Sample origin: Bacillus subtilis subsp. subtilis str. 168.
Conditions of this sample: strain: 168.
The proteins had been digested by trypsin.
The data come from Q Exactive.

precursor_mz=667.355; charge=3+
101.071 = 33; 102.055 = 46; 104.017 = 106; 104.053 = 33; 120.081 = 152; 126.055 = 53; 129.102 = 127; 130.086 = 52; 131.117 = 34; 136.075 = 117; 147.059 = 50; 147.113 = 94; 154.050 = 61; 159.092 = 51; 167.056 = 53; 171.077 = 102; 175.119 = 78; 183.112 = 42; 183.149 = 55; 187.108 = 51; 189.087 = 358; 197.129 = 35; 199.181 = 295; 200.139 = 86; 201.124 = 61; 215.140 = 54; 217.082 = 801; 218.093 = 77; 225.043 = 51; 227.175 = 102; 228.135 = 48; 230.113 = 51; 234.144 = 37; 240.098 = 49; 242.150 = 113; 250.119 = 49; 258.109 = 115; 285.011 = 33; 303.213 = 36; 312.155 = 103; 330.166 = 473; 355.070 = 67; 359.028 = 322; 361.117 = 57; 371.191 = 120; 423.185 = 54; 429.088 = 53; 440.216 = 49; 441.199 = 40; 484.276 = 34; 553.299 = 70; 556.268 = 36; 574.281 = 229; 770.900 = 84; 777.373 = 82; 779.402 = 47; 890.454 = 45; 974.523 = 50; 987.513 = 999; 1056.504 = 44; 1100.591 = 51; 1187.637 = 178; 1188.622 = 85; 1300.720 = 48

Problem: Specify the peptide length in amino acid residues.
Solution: 17 residues long.

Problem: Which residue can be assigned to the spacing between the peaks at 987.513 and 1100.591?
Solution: gap=113.078; residue=leucine or isoleucine (L/I); residue mass=113.084

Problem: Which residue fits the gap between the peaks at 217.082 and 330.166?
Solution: The residue matching the gap of 113.084 is leucine or isoleucine (L/I), residue mass 113.084.

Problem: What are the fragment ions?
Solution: 987.513 (y(8)); 217.082 (b(2)); 330.166 (b(3)); 189.087 (a(2)); 199.181 (int(LI-28)); 1187.637 (y(10)); 129.102 (y(1)-18); 371.191 (int(IQE)); 258.109 (int(QE)); 242.150 (int(IQ)); 312.155 (b(3)-18); 227.175 (int(LI)); 147.113 (y(1)); 770.900 (y(13)-17(2+)); 777.373 (y(6)); 553.299 (b(5)-18); 201.124 (int(IS)); 130.086 (y(1)-17); 1100.591 (y(9)); 230.113 (int(QE-28)); 240.098 (int(QE-18)); 1300.720 (y(11)); 779.402 (y(13)(2+)); 102.055 (imm(E)); 890.454 (y(7)); 183.112 (int(IS-18)); 303.213 (y(2)); 484.276 (int(ELIQ)); 101.071 (imm(Q))

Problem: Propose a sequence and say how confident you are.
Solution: SELIQEISLPLSEEERK, very strong, 99%

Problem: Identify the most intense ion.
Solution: m/z 987.513 corresponds to y(8), i.e. the last 8 residues (PLSEEERK), charge 1+.

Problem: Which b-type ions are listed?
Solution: b2 and b3.